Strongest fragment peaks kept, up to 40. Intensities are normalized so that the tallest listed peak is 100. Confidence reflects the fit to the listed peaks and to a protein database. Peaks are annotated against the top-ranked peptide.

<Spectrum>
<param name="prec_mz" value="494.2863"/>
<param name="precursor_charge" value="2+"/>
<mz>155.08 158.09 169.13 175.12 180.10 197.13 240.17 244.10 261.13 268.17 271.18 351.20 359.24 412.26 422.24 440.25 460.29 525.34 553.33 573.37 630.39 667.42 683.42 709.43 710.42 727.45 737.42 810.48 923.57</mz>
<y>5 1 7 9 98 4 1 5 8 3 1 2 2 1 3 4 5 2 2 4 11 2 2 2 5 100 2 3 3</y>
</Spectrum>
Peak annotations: {"175.12": "y1 +R", "359.24": "y3 +AL", "460.29": "y4 +T", "573.37": "y5 +L", "630.39": "y6 +G", "727.45": "y7 +P", "261.13": "b2 +LM(+15.99)", "158.09": "y1-NH3", "271.18": "y2-NH3", "709.43": "y7-H2O", "710.42": "y7-NH3", "810.48": "y8-CH4SO", "197.13": "b2-CH4SO", "351.20": "b4-CH4SO", "155.08": "int PG", "268.17": "int PGL", "440.25": "int PGLTA", "553.33": "int PGLTAL"}
Interpretation: LM(+15.99)PGLTALR, 99%
Molecular formula: C43H78N12O12S | Intensity explained: 58% | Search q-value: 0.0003 | Neutral mass: 986.558 Da | Order not fixed by the main ion series: L1-M2, A7-L8

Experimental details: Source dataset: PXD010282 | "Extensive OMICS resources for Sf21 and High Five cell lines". Organisms in this study: Spodoptera frugiperda and Trichoplusia ni. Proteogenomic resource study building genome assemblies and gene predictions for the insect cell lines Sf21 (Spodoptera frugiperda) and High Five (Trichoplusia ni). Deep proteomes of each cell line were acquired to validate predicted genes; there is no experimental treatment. Experimental condition: strain: Sf21; material: cells; extract: tryptic peptides, high pH reversed-phase prefractionated; method: MaxQuant Andromeda peak list, HCD FTMS. Protein digestion was performed with trypsin. Processing: isotope clusters collapsed and converted to charge 1; other peaks left as measured.